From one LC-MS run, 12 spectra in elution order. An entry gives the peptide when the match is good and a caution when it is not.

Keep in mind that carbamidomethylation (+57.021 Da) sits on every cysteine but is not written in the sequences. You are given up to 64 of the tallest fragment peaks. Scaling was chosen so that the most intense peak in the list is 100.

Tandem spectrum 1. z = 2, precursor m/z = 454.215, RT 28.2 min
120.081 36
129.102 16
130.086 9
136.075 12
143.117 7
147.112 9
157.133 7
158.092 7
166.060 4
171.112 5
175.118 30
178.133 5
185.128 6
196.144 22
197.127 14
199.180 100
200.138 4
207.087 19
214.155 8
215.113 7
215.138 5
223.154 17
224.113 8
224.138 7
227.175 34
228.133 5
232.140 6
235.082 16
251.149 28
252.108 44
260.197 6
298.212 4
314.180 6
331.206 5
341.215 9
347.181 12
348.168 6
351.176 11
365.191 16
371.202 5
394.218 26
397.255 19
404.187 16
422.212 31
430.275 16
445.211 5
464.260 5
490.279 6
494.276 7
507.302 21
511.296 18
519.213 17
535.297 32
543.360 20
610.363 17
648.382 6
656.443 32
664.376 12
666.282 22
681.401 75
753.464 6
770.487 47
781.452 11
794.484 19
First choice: QLFDNDR (prob. 75%)
Neutral mass: 906.415 Da
Labelled peaks: y1 +R (175.118), y3 +ND (404.187), y4 +D (519.213), y5 +F (666.282), y1-NH3 (158.092), b2-H2O (224.138), b3-H2O (371.202), a2 (214.155), p-H2O²⁺ (445.211), immonium F (120.081)

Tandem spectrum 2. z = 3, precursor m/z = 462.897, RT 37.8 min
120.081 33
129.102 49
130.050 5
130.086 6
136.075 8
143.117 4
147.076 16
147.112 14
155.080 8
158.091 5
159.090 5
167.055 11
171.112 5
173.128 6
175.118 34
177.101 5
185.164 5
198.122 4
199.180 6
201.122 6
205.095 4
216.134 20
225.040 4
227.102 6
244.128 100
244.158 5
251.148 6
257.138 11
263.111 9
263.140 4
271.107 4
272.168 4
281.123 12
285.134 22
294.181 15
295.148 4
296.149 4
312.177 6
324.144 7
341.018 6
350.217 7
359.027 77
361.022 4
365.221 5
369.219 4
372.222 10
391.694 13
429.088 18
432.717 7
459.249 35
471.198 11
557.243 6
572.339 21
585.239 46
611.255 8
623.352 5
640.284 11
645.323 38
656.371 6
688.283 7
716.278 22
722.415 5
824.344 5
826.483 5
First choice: HFGENMVISKPQ (prob. 99%)
Theoretical neutral mass: 1385.6762 Da
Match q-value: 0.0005
Neutral mass: 1385.669 Da
Cleavage: one end was not made by the enzyme
Labelled peaks: y1 +Q (147.076), y2 +P (244.128), y3 +K (372.222), y4 +S (459.249), y5 +I (572.339), b2 +HF (285.134), b4 +GE (471.198), b5 +N (585.239), b6 +M (716.278), y1-NH3 (130.050), y2-NH3 (227.102), b3-H2O (324.144), a2 (257.138), a5 (557.243), a6 (688.283), immonium F (120.081)

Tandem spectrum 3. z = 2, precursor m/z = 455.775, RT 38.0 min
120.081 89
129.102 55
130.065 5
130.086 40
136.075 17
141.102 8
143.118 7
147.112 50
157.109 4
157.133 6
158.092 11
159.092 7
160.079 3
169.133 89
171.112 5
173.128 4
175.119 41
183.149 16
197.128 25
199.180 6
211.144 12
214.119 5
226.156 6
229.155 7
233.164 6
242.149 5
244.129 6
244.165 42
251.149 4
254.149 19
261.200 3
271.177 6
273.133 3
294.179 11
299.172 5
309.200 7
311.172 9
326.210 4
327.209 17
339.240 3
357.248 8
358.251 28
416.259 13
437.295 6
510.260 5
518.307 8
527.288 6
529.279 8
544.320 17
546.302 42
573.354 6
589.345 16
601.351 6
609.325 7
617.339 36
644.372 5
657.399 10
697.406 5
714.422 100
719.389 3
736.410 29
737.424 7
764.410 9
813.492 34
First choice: PVGLQGALR (prob. 99%)
Theoretical neutral mass: 909.5396 Da
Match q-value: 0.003
Neutral mass: 909.535 Da
Labelled peaks: y1 +R (175.119), y4 +GAL (416.259), y5 +Q (544.320), y6 +L (657.399), y7 +G (714.422), y8 +V (813.492), b2 +PV (197.128), b3 +G (254.149), y1-H2O (157.109), y1-NH3 (158.092), y2-NH3 (271.177), y5-NH3 (527.288), a2 (169.133), a3 (226.156), int GAL (242.149), int GLQ (299.172)

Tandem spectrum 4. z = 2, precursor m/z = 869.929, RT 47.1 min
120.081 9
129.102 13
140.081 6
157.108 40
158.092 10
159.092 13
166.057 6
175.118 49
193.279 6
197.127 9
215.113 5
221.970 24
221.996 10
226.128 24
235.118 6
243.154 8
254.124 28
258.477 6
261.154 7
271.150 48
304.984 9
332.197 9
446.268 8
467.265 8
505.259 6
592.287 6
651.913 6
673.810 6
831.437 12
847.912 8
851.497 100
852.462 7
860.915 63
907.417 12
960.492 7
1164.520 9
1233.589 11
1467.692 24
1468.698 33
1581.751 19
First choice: RNPHSWEAWQTLGR at M+1 (prob. 99%)
Theoretical neutral mass: 1736.8495 Da
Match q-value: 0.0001
Neutral mass: 1737.843 Da (M+1 peak)
Labelled peaks: y1 +R (175.118), y4 +TLG (446.268), y7 +AWQ (831.437), y8 +E (960.492), y10 +SW (1233.589), y12 +PH (1467.692), y13 +N (1581.751), b2 +RN (271.150), b4 +PH (505.259), b5 +S (592.287), b7 +WE (907.417), b9 +AW (1164.520), y1-H2O (157.108), y1-NH3 (158.092), y2-NH3 (215.113), b2-NH3 (254.124), a2 (243.154), p-NH3²⁺ (860.915), int PH (235.118), immonium W (159.092), y12+i (1468.698)

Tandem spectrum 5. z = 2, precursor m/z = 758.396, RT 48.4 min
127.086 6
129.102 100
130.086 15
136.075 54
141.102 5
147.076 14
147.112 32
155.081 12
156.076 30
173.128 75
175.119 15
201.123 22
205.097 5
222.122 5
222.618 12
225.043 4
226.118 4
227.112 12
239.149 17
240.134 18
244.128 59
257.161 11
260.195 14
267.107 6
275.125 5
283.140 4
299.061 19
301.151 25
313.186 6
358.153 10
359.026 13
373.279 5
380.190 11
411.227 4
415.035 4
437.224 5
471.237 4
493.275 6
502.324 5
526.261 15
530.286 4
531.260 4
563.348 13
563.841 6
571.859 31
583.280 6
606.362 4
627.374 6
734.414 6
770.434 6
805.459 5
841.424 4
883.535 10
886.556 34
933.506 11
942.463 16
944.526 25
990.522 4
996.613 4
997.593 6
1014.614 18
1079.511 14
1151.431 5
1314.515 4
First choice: HELLLGAAGAGPGAGPQ (prob. 99%)
Theoretical neutral mass: 1514.7841 Da
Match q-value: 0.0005
Neutral mass: 1514.777 Da
Cleavage: one end was not made by the enzyme
Labelled peaks: y1 +Q (147.076), y2 +P (244.128), y3 +G (301.151), y6 +PGA (526.261), y7 +G (583.280), b2 +HE (267.107), b3 +L (380.190), b4 +L (493.275), b5 +L (606.362), b7 +GA (734.414), b8 +A (805.459), b10 +GA (933.506), b11 +G (990.522), y2-H2O (226.118), y3-H2O (283.140)

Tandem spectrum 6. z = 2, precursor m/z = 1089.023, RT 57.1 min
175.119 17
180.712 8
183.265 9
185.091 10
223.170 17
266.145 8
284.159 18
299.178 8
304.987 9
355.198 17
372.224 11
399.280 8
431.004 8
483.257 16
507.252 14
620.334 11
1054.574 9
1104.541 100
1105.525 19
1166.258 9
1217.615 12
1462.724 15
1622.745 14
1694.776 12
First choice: SPVAQACSSALPCQVLSASSR at M+1 (prob. 99%)
Theoretical neutral mass: 2175.0412 Da
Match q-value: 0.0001
Neutral mass: 2176.031 Da (M+1 peak)
Labelled peaks: y1 +R (175.119), y5 (507.252), y6 +L (620.334), y10 (1104.541), y11 +L (1217.615), y14 +SSA (1462.724), y15 +C (1622.745), b2 +SP (185.091), b3 +V (284.159), b4 +A (355.198), b5 +Q (483.257), b3-H2O (266.145)

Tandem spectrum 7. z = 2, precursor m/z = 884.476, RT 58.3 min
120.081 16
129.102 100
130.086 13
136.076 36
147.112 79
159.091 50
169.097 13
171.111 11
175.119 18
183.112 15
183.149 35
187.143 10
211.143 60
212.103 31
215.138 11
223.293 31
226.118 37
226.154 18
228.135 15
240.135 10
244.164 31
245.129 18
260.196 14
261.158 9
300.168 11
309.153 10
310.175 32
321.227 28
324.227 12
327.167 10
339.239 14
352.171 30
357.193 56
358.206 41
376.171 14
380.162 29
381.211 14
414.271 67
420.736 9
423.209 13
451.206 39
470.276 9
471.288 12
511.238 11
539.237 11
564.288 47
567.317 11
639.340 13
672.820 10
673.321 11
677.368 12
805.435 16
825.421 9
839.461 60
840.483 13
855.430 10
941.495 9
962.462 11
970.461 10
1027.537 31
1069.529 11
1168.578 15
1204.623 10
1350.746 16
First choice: KPLFIVVDSSNSVAYK at M+1 (prob. 80%) / KPLFIVVDSSN[Deamidated]SVAYK (prob. 10%)
Deamidation and a 13C precursor both add about 1 Da.
Neutral mass: 1766.937 Da (M+1 peak)
Labelled peaks for the leading candidate: y1 +K (147.112), y2 +Y (310.175), y3 +A (381.211), y5 +SV (567.317), y8 +SSN (855.430), y9 +D (970.461), y10 +V (1069.529), y11 +V (1168.578), b2 +KP (226.154), b3 +L (339.239), y1-H2O (129.102), y1-NH3 (130.086), b3-H2O (321.227), immonium F (120.081), immonium Y (136.076)

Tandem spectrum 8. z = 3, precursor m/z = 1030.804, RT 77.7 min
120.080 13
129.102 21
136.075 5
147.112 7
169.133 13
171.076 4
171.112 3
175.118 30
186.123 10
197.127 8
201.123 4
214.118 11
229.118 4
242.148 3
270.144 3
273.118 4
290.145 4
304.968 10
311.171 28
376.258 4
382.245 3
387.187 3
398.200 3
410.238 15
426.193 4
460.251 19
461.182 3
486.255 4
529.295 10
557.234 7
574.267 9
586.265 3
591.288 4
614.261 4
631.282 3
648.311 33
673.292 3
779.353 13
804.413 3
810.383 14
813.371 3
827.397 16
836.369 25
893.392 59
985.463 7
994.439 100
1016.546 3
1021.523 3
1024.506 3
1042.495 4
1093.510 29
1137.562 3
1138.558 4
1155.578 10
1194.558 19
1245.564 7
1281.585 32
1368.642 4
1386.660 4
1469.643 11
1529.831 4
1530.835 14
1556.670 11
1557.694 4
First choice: IGASNMGPVGTGISGSM[Oxidation]SGMSTVTGGMGMGLDR at M+1 (prob. 90%)
Theoretical neutral mass: 3088.3756 Da
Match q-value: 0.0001
Neutral mass: 3089.390 Da (M+1 peak)
Labelled peaks: y1 +R (175.118), y2 +D (290.145), y4 +GL (460.251), y5 +M (591.288), y6 +G (648.311), y7 +M (779.353), y8 +G (836.369), y9 +G (893.392), y10 +T (994.439), y11 +V (1093.510), y12 +T (1194.558), y13 +S (1281.585), y15 +GM (1469.643), y16 +S (1556.670), b2 +IG (171.112), b3 +A (242.148), b6 +SNM (574.267), b7 +G (631.282), b9 +PV (827.397), b11 +GT (985.463), b12 +G (1042.495), b13 +I (1155.578), b16 +SGS (1386.660), y2-NH3 (273.118), b4-H2O (311.171), b5-NH3 (426.193), b6-NH3 (557.234), b7-NH3 (614.261), b9-NH3 (810.383), b13-H2O (1137.562), b13-NH3 (1138.558), b16-H2O (1368.642), int PV-CO (169.133), int PV (197.127), int IS (201.123), int LD (229.118)

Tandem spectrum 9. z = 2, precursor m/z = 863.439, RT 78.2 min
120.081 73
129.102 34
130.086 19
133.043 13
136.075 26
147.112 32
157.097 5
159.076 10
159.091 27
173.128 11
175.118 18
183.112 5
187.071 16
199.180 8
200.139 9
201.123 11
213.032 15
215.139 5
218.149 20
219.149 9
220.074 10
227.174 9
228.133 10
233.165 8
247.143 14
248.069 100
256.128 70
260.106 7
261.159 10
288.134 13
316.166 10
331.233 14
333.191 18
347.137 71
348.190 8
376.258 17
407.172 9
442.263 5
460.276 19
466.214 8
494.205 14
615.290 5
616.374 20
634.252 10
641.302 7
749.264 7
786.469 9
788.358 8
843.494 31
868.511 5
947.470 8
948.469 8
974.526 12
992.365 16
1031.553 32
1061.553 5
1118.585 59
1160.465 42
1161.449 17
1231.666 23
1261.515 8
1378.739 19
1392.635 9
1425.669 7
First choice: SCVFLSGMGGLGVEIAK at M+1 (prob. 99%)
Theoretical neutral mass: 1723.8637 Da
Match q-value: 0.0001
Neutral mass: 1724.863 Da (M+1 peak)
Labelled peaks: y1 +K (147.112), y2 +A (218.149), y3 +I (331.233), y4 +E (460.276), y8 (786.469), y9 +G (843.494), y10 +M (974.526), y11 +G (1031.553), y12 +S (1118.585), y13 +L (1231.666), y14 +F (1378.739), b2 +SC (248.069), b3 +V (347.137), b4 +F (494.205), y1-H2O (129.102), y1-NH3 (130.086), y2-H2O (200.139), y2-NH3 (201.123), y4-H2O (442.263), a2 (220.074), a4 (466.214), int GV (157.097), int VF-CO (219.149), int GGL (228.133), int FL-CO (233.165), int VF (247.143), int CV (260.106), int FL (261.159), int FLS (348.190), int CVF (407.172), immonium F (120.081), immonium C(cam) (133.043)

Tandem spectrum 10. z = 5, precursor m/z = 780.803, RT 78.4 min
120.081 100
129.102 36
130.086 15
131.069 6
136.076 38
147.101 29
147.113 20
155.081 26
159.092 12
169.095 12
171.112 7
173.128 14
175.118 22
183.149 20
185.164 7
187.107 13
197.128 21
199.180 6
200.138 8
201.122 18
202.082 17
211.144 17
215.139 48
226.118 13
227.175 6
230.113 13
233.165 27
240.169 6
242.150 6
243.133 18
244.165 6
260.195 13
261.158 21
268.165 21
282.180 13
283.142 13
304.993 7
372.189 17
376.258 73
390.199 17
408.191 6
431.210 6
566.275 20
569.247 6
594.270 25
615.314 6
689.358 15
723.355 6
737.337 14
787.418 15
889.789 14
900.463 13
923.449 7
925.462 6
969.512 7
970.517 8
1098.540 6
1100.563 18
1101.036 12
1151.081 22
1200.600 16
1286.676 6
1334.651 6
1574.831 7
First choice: EIFISNITQANPGIVTCLESHPHKLETGQFLTFR at M+2 (prob. 90%)
Theoretical neutral mass: 3896.9883 Da
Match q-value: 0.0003
Neutral mass: 3898.979 Da (M+2 peak)
Labelled peaks: y1 +R (175.118), y8 (969.512), y9 +E (1098.540), y13²⁺ (787.418), y18²⁺ (1100.563), y19²⁺ +T (1151.081), y20²⁺ +V (1200.600), y23³⁺ +PGI (889.789), b2 +EI (243.133), b3 +F (390.199), b3-H2O (372.189), b8-H2O (900.463), a2 (215.139), int PGI (268.165), immonium F (120.081), y8+i (970.517)

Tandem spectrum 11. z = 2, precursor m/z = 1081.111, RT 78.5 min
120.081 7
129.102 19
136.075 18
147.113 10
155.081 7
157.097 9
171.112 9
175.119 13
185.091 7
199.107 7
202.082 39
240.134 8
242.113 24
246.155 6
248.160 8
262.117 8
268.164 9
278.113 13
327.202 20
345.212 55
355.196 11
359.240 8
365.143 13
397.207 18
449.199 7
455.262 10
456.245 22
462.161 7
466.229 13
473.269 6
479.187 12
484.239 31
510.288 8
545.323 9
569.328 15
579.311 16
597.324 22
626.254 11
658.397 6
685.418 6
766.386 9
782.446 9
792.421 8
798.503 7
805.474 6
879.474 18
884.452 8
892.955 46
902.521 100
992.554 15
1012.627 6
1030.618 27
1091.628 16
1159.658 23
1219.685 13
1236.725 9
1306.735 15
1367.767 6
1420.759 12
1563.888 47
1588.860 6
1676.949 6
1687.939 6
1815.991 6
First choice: SPGLELPVMSHTILLVQPTK at M+1 (prob. 90%)
Theoretical neutral mass: 2159.2024 Da
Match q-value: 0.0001
Neutral mass: 2160.207 Da (M+1 peak)
Labelled peaks: y1 +K (147.113), y2 +T (248.160), y3 +P (345.212), y4 +Q (473.269), y6 +LV (685.418), y7 +L (798.503), y9 +TI (1012.627), y11 +SH (1236.725), y12 +M (1367.767), y14 +PV (1563.888), y14²⁺ (782.446), b2 +SP (185.091), b3 +G (242.113), b4 +L (355.196), b5 +E (484.239), b6 +L (597.324), b15 (1588.860), b16 +V (1687.939), b17 +Q (1815.991), y1-H2O (129.102), y3-H2O (327.202), y4-H2O (455.262), y4-NH3 (456.245), b5-H2O (466.229), b6-H2O (579.311), a2 (157.097), a6 (569.328), int PG (155.081), int GL (171.112), int PT (199.107), int PGL (268.164), int PGLE (397.207), int PGLEL (510.288)

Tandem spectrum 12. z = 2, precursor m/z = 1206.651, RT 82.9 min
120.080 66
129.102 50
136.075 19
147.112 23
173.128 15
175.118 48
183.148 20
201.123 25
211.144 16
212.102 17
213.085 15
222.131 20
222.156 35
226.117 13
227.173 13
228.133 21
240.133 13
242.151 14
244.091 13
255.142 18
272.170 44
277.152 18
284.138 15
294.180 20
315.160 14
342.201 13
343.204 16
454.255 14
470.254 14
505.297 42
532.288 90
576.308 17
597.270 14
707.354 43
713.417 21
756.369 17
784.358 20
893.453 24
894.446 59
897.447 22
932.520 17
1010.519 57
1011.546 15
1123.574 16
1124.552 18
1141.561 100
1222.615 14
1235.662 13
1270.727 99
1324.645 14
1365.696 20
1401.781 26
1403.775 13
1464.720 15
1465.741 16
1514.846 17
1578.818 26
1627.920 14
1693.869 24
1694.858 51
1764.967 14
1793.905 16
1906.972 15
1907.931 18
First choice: YLSAPDHLLMPQLNSLLSATVK at M+1 (prob. 90%)
Theoretical neutral mass: 2410.2930 Da
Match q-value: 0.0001
Neutral mass: 2411.287 Da (M+1 peak)
Labelled peaks: y1 +K (147.112), y5 (505.297), y9 (932.520), y12 +PQL (1270.727), y13 +M (1401.781), y14 +L (1514.846), y15 +L (1627.920), y16 +H (1764.967), b2 +YL (277.152), b7 (784.358), b8 +L (897.447), b9 +L (1010.519), b10 +M (1141.561), b16 (1793.905), b17 +L (1906.972), y1-H2O (129.102), b10-H2O (1123.574), int PDHLL (576.308), int PDHLLM (707.354), immonium Y (136.075)

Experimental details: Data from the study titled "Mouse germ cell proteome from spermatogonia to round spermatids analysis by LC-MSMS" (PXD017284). The sample was sourced from Mus musculus. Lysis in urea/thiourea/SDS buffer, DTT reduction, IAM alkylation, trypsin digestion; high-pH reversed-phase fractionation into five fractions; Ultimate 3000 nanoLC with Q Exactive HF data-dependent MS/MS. Conditions of this sample: material: male germ cells; fraction: fraction 5. For digestion, trypsin was used. How were the spectra acquired? On Q Exactive HF, using HCD.